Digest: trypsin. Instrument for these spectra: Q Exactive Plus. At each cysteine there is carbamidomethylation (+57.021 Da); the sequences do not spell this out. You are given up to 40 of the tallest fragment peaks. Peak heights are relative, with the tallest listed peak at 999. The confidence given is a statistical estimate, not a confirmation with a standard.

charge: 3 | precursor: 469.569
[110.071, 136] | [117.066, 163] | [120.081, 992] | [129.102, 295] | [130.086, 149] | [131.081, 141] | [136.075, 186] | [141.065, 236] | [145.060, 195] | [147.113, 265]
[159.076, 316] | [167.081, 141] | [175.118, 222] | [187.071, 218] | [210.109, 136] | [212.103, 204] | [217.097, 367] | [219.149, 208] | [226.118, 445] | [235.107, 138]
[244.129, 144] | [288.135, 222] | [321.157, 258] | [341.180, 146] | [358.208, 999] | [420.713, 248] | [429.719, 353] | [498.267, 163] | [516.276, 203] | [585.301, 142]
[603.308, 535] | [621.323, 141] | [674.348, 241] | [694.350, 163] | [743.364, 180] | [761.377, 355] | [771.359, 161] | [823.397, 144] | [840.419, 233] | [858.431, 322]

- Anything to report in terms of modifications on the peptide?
  No modifications to list.

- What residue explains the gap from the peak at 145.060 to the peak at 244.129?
  For a gap of 99.069, the match is valine (V), with residue mass 99.068.

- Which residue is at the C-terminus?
  K, that is, lysine.

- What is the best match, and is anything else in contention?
  GSVFSAPSASGTPNK (99%)

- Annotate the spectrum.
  {"a2": 117.066, "F immonium": 120.081, "y1-H2O": 129.102, "y1-NH3": 130.086, "y2 2+": 131.081, "internal-SA-H2O": 141.065, "b2": 145.060, "y1": 147.113, "internal-SA": 159.076, "internal-PN": 212.103, "internal-FS-H2O": 217.097, "b3-H2O": 226.118, "internal-FS": 235.107, "b3": 244.129, "y3-NH3": 341.180, "y3": 358.208, "y9-H2O 2+": 420.713, "y9 2+": 429.719, "y5-H2O": 498.267, "y5": 516.276, "y6-H2O": 585.301, "y6": 603.308, "y7": 674.348, "y8-H2O": 743.364, "y8": 761.377, "y9-H2O": 840.419, "y9": 858.431}